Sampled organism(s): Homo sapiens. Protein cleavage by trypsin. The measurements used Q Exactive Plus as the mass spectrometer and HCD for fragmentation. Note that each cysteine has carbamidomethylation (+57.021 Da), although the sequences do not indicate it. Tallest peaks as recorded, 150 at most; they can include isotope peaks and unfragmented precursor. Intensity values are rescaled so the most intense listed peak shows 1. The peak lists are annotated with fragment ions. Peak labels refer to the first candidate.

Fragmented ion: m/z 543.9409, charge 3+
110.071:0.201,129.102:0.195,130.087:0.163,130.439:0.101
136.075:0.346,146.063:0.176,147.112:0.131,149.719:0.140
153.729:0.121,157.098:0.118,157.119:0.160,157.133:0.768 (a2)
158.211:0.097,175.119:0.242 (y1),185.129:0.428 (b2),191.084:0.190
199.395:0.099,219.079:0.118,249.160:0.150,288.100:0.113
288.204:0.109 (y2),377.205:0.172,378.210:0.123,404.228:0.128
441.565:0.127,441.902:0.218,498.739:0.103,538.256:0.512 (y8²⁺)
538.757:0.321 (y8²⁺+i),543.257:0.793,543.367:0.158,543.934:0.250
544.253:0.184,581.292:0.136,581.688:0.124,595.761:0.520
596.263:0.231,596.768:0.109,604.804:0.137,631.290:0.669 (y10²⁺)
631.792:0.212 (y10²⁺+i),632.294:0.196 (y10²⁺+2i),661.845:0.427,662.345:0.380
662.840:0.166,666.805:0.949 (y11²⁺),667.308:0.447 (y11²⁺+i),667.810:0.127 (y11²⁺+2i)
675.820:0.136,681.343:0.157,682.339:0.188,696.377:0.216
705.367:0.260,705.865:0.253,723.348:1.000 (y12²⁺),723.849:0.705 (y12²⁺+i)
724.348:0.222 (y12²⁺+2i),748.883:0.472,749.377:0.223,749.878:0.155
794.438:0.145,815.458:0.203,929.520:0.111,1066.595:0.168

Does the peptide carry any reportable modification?
Yes. Mods: deamidation on N6.

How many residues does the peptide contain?
Residues: 14.

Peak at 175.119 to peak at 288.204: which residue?
The residue matching the gap of 113.085 is leucine or isoleucine (L/I), residue mass 113.084.

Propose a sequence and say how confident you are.
- ALLAAN(deam)EEEDREIR, 99%

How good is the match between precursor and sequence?
Error +0.2 ppm vs. calculated m/z 543.9408.

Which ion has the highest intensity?
The ion observed at m/z 723.348 is y12²⁺. It represents the last 12 residues (LAANEEEDREIR), charge 2+.